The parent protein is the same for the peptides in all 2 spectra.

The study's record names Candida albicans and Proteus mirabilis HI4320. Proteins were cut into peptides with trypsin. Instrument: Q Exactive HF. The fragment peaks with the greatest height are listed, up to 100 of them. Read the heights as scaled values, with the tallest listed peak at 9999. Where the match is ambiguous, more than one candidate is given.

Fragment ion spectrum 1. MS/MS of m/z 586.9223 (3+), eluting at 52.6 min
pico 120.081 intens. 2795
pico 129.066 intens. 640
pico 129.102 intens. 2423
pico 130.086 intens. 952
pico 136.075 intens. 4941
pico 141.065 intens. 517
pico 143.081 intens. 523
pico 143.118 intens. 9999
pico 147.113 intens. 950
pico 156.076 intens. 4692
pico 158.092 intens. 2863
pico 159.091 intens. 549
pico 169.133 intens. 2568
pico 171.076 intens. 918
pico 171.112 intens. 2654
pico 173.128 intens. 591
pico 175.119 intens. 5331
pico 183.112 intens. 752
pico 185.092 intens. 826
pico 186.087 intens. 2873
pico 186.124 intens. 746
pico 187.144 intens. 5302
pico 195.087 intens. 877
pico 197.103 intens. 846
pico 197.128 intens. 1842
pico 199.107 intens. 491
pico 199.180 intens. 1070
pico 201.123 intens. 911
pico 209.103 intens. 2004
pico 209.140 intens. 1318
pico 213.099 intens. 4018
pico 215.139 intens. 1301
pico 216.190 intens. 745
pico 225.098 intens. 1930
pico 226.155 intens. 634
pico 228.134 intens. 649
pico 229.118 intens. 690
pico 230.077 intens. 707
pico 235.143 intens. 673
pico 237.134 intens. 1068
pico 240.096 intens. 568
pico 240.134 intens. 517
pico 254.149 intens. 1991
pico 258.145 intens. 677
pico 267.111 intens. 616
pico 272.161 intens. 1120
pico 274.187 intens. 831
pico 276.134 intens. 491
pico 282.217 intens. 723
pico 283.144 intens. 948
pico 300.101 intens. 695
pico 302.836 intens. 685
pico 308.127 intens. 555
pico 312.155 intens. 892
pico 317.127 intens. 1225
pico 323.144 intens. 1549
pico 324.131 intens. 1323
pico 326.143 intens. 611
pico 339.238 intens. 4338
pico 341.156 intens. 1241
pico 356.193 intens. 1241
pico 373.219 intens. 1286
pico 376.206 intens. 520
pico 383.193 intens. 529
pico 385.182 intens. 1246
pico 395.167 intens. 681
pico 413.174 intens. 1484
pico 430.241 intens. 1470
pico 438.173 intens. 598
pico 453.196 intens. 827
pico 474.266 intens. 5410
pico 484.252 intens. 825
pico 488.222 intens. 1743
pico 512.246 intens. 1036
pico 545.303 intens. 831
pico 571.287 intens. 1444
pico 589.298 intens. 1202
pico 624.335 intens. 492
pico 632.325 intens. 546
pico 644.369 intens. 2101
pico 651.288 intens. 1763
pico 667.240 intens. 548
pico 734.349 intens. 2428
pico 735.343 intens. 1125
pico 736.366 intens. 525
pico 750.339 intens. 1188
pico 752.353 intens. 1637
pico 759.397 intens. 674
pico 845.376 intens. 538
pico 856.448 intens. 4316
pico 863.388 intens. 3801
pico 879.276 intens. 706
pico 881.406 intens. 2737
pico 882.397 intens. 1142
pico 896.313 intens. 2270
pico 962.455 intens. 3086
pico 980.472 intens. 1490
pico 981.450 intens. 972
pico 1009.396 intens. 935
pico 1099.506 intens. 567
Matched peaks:
  136.075 imm. Y
  156.076 y1
  213.099 y2
  120.081 imm. F
  896.313 b9
  209.103 b2
  651.288 y5
  488.222 y4
  323.144 b3
  324.131 y3-NH3
  341.156 y3
  1009.396 b10
  195.087 y2-H2O
  230.077 internal DGG
  879.276 b9-NH3
  438.173 b4
  667.240 b6
Best match: AHNDNDGGDLVYFQGH
Reliability: 99%

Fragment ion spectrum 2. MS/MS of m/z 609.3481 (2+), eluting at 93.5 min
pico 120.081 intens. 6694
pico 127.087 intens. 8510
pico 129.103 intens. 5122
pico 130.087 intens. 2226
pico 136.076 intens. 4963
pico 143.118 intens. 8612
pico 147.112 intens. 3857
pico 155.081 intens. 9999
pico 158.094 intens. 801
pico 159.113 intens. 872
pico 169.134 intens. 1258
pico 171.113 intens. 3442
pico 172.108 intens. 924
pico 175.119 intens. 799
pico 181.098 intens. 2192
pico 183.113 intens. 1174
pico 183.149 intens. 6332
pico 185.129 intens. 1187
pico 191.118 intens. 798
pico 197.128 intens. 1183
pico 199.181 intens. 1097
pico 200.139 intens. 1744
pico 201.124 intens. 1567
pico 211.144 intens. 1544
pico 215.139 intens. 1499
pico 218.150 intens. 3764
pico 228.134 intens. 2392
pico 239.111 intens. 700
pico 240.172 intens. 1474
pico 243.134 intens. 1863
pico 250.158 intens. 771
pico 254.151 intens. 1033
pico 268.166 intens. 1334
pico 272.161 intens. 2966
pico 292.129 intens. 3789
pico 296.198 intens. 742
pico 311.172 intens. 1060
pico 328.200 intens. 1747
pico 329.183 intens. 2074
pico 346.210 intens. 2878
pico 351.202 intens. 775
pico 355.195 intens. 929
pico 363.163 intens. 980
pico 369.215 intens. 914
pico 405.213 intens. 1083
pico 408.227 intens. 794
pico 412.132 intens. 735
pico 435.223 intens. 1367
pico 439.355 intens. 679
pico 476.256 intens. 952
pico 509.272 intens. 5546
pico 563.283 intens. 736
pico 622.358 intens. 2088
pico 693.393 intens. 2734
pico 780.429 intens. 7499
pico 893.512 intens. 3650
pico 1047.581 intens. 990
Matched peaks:
  155.081 internal GP
  143.118 a2
  127.087 internal GP-CO
  780.429 y7
  183.149 internal PL-CO
  509.272 y4
  129.103 y1-H2O
  136.076 imm. Y
  147.112 y1
  292.129 internal YQ
  218.150 y2
  893.512 y8
  171.113 b2
  272.161 internal LSA
  346.210 y3
  693.393 y6
  228.134 b3
  130.087 y1-NH3
  622.358 y5
  329.183 y3-NH3
  328.200 y3-H2O
  200.139 a3
  201.124 y2-NH3
  211.144 internal PL
  435.223 internal SAIY
  268.166 internal LGP
  185.129 internal AI
  405.213 internal IYQ
  254.151 internal LSA-H2O
  1047.581 y10
  363.163 internal YQA
  355.195 internal GPLS
  369.215 internal PLSA
Best match: GLGPLSAIYQAK
Reliability: 99%

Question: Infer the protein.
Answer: Pyruvate dehydrogenase E1 component (aceE, B4F0Y8, Proteus mirabilis).

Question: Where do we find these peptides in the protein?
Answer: AHNDNDGGDLVYFQGH (129-144), GLGPLSAIYQAK (197-208).

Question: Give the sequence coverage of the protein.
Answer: The peptides cover 28 of the 888 residues, i.e. 3%.